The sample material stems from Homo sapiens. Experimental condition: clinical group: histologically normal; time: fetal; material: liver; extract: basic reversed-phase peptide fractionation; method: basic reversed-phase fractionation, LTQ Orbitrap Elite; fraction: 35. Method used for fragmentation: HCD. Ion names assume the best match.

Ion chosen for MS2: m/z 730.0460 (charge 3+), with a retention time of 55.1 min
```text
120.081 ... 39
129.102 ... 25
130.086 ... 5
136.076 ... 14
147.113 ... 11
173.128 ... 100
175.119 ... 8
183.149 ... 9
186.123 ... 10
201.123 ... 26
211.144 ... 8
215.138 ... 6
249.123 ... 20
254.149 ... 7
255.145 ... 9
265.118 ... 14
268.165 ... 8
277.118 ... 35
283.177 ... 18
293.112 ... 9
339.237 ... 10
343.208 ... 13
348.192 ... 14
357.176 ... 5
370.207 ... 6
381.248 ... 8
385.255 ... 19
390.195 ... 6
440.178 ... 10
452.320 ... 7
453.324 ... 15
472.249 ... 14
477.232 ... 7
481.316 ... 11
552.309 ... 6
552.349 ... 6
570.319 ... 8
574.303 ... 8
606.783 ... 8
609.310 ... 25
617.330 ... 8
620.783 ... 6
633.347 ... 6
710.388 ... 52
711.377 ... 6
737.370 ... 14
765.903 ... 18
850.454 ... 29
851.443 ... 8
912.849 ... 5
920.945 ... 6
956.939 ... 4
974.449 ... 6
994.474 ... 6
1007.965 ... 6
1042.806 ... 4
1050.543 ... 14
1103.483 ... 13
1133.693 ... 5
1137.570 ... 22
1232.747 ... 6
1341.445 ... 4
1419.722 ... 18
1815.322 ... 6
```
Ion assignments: 343.208 y3 +RPA; 472.249 y4 +E; 609.310 y5 +H; 737.370 y6 +Q; 850.454 y7 +L; 633.347 y11^2+; 710.388 y13^2+ +PG; 201.123 b2 +SI; 348.192 b3 +F; 477.232 b4 +E; 765.903 y14-18^2+; 173.128 a2; 186.123 int. GK; 249.123 int. FE-28; 265.118 int. EY-28; 277.118 int. FE; 283.177 int. PGK; 293.112 int. EY; 370.207 int. PGKS; 440.178 int. FEY; 120.081 imm F; 136.076 imm Y
First choice: SIFEYEPGKSSILQHERPA [99%]
Modifications: none | Molecular formula: C98H150N26O31 | Precursor mass error: +9.2 ppm | Protein match: Sorbin and SH3 domain-containing protein 2 (SORBS2, O94875) | Species: Homo sapiens | Neutral mass: 2187.116 Da | Stretches of unproven order: S1-I2, Y5-E6, P7-G8, K9-I12, R17-A19